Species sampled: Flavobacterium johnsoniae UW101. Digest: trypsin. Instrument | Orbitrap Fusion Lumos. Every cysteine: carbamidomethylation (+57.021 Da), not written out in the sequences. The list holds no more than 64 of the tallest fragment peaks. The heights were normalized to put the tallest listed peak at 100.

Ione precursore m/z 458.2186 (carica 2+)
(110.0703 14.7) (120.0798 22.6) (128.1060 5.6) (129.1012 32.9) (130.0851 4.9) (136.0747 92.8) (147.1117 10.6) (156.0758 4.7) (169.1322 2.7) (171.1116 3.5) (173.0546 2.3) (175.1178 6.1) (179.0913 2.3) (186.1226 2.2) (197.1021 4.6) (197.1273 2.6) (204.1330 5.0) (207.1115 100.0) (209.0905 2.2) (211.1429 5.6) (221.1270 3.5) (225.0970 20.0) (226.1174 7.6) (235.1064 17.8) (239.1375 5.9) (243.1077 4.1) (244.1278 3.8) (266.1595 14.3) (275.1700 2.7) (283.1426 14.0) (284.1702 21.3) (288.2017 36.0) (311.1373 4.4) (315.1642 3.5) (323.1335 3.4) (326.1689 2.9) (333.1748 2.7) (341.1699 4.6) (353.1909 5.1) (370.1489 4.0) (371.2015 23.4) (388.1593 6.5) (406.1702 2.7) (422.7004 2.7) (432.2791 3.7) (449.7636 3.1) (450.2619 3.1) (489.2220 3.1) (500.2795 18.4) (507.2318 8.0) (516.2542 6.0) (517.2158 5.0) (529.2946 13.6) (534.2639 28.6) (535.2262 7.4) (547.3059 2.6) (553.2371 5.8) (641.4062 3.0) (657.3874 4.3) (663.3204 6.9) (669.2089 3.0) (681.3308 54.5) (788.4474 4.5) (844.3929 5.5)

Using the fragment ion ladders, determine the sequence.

Converting the precursor at m/z 458.2186 (2+) to neutral mass gives 914.423 Da.

y series, C-terminal end first, starting from the mass of water plus a proton (19.018):
y1 147.1117: +128.0939 = K
y2 284.1702: +137.0585 = H
y3 371.2015: +87.0313 = S
y4 534.2639: +163.0624 = Y
y5 681.3308: +147.0669 = F
y6 844.3929: +163.0621 = Y
Spacing between the final y ion and MH+: 71.04 = A

Answer: the peptide is AYFYSHK, with calculated mass 914.429 Da.

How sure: almost certain, 99%
Matched peaks: 110.0703 is Imm-H; 120.0798 is Imm-F; 129.1012 is y1-H2O; 130.0851 is y1-NH3; 136.0747 is Imm-Y; 147.1117 is y1; 197.1021 is int(SH-CO); 207.1115 is a2; 225.0970 is int(SH); 235.1064 is b2; 266.1595 is y2-H2O; 283.1426 is int(YF-CO); 284.1702 is y2; 311.1373 is int(YF); 341.1699 is y5++; 353.1909 is y3-H2O; 370.1489 is int(YSH-H2O); 371.2015 is y3; 388.1593 is int(YSH); 422.7004 is y6++; 516.2542 is y4-H2O; 534.2639 is y4; 535.2262 is int(FYSH); 663.3204 is y5-H2O; 681.3308 is y5; 844.3929 is y6